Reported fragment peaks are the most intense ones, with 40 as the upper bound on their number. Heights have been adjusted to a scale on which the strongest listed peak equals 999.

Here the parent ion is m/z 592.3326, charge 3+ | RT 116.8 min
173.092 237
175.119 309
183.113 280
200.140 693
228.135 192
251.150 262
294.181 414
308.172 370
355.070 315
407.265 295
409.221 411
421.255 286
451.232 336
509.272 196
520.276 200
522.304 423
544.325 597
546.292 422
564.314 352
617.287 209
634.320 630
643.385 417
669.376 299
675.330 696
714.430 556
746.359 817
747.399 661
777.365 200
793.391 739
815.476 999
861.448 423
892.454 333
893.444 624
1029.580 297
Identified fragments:
294.181,y2
407.265,y3
544.325,y4
643.385,y5
714.430,y6
815.476,y7
228.135,b2
634.320,b5
747.399,b6
861.448,b7
617.287,b5-NH3
200.140,a2
173.092,internal TA
251.150,internal HL
308.172,internal AVH
409.221,internal TAVH
421.255,internal AVHL
520.276,internal LKDY
Top hit: NLKDYLNVTAVHLFK, secure, 99%
Mods: none | Error: -1.0 ppm | Source protein: Coagulation factor XIII A chain (F13a1, Q8BH61) | Protein's organism: Mus musculus | Observed mass: 1773.976 Da | Termini: one end was not made by the enzyme

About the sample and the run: Sample origin: Mus musculus. Protein digestion was performed with trypsin. Instrument = Orbitrap Exploris 480; fragmentation = HCD.